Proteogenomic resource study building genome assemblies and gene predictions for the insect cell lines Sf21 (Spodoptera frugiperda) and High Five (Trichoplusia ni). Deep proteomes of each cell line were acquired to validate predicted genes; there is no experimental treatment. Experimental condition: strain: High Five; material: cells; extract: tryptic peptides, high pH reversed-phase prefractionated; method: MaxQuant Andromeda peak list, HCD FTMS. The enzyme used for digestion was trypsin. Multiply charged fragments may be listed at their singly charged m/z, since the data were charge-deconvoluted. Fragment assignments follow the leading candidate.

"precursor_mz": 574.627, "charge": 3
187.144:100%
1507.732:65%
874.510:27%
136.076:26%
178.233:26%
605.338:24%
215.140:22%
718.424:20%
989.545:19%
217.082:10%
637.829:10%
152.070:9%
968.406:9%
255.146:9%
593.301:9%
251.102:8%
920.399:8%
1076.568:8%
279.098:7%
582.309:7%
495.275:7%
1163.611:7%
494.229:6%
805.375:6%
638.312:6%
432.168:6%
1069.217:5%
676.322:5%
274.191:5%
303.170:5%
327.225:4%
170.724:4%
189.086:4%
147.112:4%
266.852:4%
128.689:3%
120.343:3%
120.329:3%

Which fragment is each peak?
147.112 → y1
605.338 → y5
303.170 → y5^2
718.424 → y6
874.510 → y8
989.545 → y9
495.275 → y9^2
1076.568 → y10
1163.611 → y11
582.309 → y11^2
1507.732 → y14
215.140 → b2
637.829 → y12-NH3^2
187.144 → a2
189.086 → internal-SE-CO
217.082 → internal-SE

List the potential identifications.
TLSEQSSN[Deamidated]GVITNSRK
Reliability: firm

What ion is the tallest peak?
The m/z 187.144 peak is a2, meaning the first 2 residues (TL), charge 1+, minus CO.

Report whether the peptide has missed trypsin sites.
The number of missed sites is 1: after R15.

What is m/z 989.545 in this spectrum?
At m/z 989.545 the ion is y9, which denotes the last 9 residues (NGVITNSRK), charge 1+.

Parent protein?
Ankyrin repeat and zinc finger domain-containing protein 1-like (LOC113501801, A0A7E5WDU0, Trichoplusia ni), residues 414 to 429.